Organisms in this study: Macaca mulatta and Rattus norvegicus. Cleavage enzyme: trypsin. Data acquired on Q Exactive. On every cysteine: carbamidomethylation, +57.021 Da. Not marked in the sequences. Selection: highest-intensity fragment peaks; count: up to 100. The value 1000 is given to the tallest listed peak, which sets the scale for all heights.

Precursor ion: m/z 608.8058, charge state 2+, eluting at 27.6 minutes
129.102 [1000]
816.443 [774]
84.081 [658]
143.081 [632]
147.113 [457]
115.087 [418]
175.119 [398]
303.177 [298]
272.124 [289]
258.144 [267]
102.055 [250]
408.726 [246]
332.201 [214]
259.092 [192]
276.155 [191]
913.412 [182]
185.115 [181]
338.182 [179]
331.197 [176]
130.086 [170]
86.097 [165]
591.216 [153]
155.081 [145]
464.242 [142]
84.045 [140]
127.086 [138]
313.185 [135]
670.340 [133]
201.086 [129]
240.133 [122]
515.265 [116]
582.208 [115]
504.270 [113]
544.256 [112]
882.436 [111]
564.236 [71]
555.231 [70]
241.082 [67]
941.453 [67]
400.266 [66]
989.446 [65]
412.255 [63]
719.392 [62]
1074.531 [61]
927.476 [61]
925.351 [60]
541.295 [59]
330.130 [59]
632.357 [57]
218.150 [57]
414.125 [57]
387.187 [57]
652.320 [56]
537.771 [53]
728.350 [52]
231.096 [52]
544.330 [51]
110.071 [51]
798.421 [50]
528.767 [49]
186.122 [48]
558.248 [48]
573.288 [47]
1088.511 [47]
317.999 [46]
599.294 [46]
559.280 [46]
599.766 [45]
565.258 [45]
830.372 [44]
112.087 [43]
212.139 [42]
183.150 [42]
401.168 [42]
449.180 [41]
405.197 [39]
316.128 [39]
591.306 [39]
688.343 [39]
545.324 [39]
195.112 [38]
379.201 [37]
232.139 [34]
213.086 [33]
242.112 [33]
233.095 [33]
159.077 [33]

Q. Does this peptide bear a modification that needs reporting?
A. No modifications to list.

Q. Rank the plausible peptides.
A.
* AAEEPSKVEEK (prob. 99%)

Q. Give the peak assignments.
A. 84.045 imm(E-H2O) | 84.081 imm(K-NH3) | 102.055 imm(E) | 115.087 a2 | 129.102 y1-H2O | 130.086 y1-NH3 | 143.081 b2 | 147.113 y1 | 258.144 y2-H2O | 272.124 b3 | 276.155 y2 | 313.185 int. PSK | 330.130 int. AEE | 387.187 y3-H2O | 401.168 b4 | 405.197 y3 | 408.726 y7^2+ | 412.255 int. PSKV | 464.242 y8-H2O^2+ | 504.270 y4 | 528.767 y9-H2O^2+ | 537.771 y9^2+ | 541.295 int. PSKVE | 573.288 y10^2+ | 632.357 y5 | 670.340 int. PSKVEE | 719.392 y6 | 816.443 y7 | 927.476 y8-H2O | 941.453 b9 | 1074.531 y9

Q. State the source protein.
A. Myristoylated alanine-rich C-kinase substrate (MARCKS, A0A1D5Q102, Macaca mulatta), residues 256 to 266.

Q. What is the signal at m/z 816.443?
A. The peak at m/z 816.443 is the ion y7, which here means the last 7 residues (PSKVEEK), charge 1+.